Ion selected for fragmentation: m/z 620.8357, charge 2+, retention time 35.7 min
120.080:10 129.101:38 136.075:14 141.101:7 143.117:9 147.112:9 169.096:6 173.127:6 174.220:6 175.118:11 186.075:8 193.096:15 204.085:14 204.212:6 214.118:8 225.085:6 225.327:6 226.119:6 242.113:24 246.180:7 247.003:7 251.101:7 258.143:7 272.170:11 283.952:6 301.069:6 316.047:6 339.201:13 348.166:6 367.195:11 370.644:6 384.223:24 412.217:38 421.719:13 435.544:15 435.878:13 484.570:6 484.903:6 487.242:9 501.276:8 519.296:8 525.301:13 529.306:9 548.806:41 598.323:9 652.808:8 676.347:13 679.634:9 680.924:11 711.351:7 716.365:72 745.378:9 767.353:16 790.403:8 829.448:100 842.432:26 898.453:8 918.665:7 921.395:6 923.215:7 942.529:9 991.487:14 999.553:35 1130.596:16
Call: [+57.0215]-SPGIISQASAPR
Posterior probability: 75%
Also possible: anything else (25%)
Annotation: y1 (175.12), y2 (272.17), y5 (501.28), y7 (716.37), y8 (829.45), y9 (942.53), y10 (999.55), y11(2+) (548.81), b2 (242.11), b4 (412.22), b5 (525.30), b9 (898.45), a2 (214.12), a4 (384.22), internal-AP-CO (141.10), internal-AP (169.10)

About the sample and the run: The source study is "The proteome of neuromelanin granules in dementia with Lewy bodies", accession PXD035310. The biological source of the sample is Homo sapiens. The digestion used trypsin. Instrument: Orbitrap Fusion Lumos; fragmentation: HCD.